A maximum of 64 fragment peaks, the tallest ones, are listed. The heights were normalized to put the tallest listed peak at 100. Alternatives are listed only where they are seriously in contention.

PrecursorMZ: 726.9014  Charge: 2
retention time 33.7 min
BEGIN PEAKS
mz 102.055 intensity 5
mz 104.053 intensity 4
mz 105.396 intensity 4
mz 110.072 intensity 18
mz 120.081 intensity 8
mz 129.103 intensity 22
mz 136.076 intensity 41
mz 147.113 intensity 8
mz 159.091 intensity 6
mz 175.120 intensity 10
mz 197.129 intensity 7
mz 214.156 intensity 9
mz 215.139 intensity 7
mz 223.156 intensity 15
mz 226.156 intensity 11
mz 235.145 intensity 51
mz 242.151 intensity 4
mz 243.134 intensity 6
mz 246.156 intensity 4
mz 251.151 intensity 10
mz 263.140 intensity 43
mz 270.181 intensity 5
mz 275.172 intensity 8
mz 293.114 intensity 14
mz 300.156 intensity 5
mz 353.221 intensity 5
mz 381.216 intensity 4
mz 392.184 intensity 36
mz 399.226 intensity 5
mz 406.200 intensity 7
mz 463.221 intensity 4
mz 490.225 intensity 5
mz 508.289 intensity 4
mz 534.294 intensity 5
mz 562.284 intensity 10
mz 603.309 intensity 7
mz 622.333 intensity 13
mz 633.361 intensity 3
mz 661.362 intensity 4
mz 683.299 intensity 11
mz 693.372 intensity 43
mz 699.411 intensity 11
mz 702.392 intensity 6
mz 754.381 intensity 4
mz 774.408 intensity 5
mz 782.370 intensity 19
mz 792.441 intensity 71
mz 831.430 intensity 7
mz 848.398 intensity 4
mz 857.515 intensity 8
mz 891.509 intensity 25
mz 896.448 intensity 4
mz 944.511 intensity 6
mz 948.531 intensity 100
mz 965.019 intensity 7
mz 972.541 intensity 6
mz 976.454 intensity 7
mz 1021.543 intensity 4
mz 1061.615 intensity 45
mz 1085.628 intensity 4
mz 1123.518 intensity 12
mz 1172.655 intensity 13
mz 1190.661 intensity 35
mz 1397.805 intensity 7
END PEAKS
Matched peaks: y1 (175.120), y2 (246.156), y4 (508.289), y5 (622.333), y6 (693.372), y7 (792.441), y8 (891.509), y9 (948.531), y10 (1061.615), y11 (1190.661), b2 (263.140), b3 (392.184), b6 (661.362), y11-H2O (1172.655), a2 (235.145), a6 (633.361), internal EL-CO (215.139), internal EL (243.134), internal LGV (270.181), internal YE (293.114), internal ELG (300.156), internal ELGV (399.226), internal YEL (406.200), internal YELG (463.221), immonium E (102.055), immonium Y (136.076)
Proposed sequence: VYELGVVANYVAR (very high, 99%)
Mods: none; Chemical formula: C67H105N17O19; Calculated monoisotopic mass: 1451.7773 Da; Error: +7.6 ppm; Explained intensity: 66%; Backbone bonds with an ion: 10 of 12; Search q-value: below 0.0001; Observed mass: 1451.788 Da; Order not shown by the fragments: V1-Y2, Y10-V11

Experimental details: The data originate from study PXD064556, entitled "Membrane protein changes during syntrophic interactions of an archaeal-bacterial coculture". The study covers Nitratidesulfovibrio vulgaris str. Hildenborough and Methanococcus maripaludis S2. Enzyme used for proteolysis: trypsin. Mass spectrometer: Orbitrap Exploris 480. Fragmentation method: HCD.